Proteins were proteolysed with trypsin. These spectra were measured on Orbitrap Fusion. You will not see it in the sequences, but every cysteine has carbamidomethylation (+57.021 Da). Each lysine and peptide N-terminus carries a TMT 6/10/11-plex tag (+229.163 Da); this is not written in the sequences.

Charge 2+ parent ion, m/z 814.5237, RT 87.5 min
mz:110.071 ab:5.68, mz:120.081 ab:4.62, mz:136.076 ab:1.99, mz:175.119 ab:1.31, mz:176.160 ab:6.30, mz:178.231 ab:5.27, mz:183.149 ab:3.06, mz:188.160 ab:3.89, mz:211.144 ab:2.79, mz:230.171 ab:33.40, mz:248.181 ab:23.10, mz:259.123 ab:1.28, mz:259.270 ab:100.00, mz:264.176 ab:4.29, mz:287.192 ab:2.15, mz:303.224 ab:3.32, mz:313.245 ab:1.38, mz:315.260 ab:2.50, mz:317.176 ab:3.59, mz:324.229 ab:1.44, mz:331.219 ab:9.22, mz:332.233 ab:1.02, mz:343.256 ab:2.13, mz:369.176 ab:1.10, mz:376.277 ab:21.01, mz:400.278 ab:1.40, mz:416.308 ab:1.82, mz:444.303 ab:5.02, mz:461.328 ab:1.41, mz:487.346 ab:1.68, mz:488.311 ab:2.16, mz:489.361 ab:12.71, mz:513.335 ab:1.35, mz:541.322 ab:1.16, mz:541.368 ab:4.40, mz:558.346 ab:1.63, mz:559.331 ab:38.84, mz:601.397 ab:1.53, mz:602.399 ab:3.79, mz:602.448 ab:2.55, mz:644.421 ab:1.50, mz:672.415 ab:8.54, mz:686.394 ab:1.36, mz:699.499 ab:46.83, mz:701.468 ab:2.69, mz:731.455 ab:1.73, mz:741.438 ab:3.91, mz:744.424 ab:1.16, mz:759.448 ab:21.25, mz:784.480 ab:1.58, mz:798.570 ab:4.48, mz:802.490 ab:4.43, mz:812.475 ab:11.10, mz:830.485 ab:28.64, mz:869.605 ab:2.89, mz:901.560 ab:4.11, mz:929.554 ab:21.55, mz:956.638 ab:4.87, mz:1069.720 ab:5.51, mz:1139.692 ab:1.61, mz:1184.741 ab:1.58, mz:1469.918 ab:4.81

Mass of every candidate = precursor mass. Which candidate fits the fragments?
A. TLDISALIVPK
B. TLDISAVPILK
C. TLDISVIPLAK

Chosen: B (TLDISAVPILK). The matched b and y ions number 12 for A, 17 for B and 10 for C.

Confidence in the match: secure, 99%
Assigned peaks: 376.277 y_1 +K, 489.361 y_2 +L, 602.448 y_3 +I, 699.499 y_4 +P, 798.570 y_5 +V, 869.605 y_6 +A, 956.638 y_7 +S, 1069.720 y_8 +I, 1184.741 y_9 +D, 331.219 b_1 +T, 444.303 b_2 +L, 559.331 b_3 +D, 672.415 b_4 +I, 759.448 b_5 +S, 830.485 b_6 +A, 929.554 b_7 +V, 1139.692 b_9 +PI, 541.322 b_3-H2O, 741.438 b_5-H2O, 812.475 b_6-H2O, 303.224 a_1, 416.308 a_2, 644.421 a_4, 731.455 a_5, 802.490 a_6, 901.560 a_7, 183.149 int PI-CO, 211.144 int PI, 324.229 int PIL, 230.171 whole tag